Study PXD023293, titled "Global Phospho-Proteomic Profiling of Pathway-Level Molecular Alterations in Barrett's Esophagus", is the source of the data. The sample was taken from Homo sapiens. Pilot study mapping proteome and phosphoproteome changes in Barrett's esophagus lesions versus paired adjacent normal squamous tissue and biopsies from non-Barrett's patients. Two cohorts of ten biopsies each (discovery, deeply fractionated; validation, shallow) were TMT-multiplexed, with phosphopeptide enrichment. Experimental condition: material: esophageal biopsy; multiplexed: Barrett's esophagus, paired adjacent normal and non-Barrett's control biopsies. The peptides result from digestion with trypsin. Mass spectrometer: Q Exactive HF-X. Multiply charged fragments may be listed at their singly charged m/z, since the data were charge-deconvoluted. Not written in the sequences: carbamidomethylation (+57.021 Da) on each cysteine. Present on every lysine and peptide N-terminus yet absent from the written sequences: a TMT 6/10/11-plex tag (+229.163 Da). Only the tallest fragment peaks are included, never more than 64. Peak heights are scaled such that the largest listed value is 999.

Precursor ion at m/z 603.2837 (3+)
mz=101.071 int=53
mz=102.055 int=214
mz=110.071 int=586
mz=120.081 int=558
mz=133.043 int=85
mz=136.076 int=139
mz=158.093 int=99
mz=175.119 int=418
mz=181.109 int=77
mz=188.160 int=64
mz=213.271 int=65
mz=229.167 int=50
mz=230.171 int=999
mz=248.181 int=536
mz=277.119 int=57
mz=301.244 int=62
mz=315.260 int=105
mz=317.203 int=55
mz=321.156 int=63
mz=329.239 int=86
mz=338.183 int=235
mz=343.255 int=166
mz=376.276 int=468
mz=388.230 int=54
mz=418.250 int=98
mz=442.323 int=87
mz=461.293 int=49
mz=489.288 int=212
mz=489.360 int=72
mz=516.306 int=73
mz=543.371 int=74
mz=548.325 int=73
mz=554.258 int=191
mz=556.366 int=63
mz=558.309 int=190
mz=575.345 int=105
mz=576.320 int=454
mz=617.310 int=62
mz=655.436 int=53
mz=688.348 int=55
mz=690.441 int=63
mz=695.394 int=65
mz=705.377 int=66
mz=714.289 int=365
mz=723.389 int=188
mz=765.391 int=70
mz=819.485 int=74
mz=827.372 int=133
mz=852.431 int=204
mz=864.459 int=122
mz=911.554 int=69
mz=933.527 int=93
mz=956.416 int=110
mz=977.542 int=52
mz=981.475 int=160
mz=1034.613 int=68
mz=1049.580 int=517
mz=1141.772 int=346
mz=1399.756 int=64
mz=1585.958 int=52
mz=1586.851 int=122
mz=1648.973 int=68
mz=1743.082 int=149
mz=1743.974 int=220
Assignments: 175.12 = y1 +R, 338.18 = y2 +Y, 554.26 = y4 +SE, 714.29 = y5 +C, 827.37 = y6 +L, 956.42 = y7 +E, 317.20 = b1 +S, 418.25 = b2 +T, 489.29 = b3 +A, 576.32 = b4 +S, 723.39 = b5 +F, 852.43 = b6 +E, 981.48 = b7 +E, 158.09 = y1-NH3, 321.16 = y2-NH3, 558.31 = b4-H2O, 705.38 = b5-H2O, 461.29 = a3, 548.33 = a4, 695.39 = a5, 102.06 = imm. E, 120.08 = imm. F, 133.04 = imm. C(cam), 136.08 = imm. Y, 230.17 = tag ion
Best candidate: STASFEELCSEYR (0.99)
Molecular formula: C74[13C]4H119N18[15N]O28S; Theoretical neutral mass: 1806.8297 Da; Precursor error: -0.2 ppm; Matched intensity: 51%; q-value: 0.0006; Protein: Serine protease inhibitor Kazal-type 5 (SPINK5, Q9NQ38); Order taken from the database: S10-E11